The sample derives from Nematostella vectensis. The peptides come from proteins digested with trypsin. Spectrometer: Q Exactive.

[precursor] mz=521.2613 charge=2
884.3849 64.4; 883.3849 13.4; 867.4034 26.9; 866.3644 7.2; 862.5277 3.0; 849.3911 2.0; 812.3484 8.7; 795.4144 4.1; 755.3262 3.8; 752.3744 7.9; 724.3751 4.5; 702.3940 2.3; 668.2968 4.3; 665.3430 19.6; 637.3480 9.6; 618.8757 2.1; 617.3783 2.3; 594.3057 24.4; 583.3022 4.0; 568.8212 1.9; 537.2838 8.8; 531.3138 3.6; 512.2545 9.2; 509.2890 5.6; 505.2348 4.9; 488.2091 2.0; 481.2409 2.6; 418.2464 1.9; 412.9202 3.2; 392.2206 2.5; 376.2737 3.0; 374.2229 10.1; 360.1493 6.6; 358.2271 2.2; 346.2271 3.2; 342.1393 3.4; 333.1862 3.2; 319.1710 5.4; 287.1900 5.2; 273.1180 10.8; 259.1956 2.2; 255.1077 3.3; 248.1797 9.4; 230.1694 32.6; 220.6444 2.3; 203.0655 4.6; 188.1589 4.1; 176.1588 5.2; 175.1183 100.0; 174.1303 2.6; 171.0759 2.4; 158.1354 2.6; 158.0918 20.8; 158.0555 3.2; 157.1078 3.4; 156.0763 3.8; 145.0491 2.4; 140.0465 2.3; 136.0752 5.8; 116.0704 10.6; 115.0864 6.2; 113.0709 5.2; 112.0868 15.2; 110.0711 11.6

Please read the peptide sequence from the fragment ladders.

Charge 2+ and m/z 521.2613 put the neutral mass of the precursor at 1040.508 Da.

Take water plus a proton (19.018) as the start and read the y series from the C-terminus:
y1 175.1183: +156.1005 = R
y(n) 505.2348: +330.1165 = residues left unassigned
y(n) 668.2968: +163.0620 = Y
y(n) 755.3262: +87.0294 = S
Beyond the last y ion, up to the whole peptide (MH+): 286.19 = G with the terminal +229.16

The b-ion series, read from the N-terminus, with a start of 1.007 (one proton):
b1 287.1900: +286.1827 = G with the terminal +229.16
b2 374.2229: +87.0329 = S
b3 537.2838: +163.0609 = Y
b4 594.3057: +57.0219 = G
b5 665.3430: +71.0373 = A
b6 752.3744: +87.0314 = S
b7 867.4034: +115.0290 = D
MH+ - H2O - last b ion: 156.10 = R

So the match is [+229.1629]-GSYGASDR, and its mass works out to 1040.509 Da.

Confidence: confident
Assignments:
175.1183 y1
505.2348 y5
668.2968 y6
755.3262 y7
287.1900 b1
374.2229 b2
537.2838 b3
594.3057 b4
665.3430 b5
752.3744 b6
867.4034 b7
157.1078 y1-H2O
158.0918 y1-NH3
273.1180 y2-NH3
360.1493 y3-NH3
488.2091 y5-NH3
849.3911 b7-H2O
259.1956 a1
346.2271 a2
509.2890 a3
637.3480 a5
724.3751 a6
512.2545 p-H2O^2+
203.0655 int(SD)
112.0868 Imm-R-NH3
136.0752 Imm-Y
230.1694 intact tag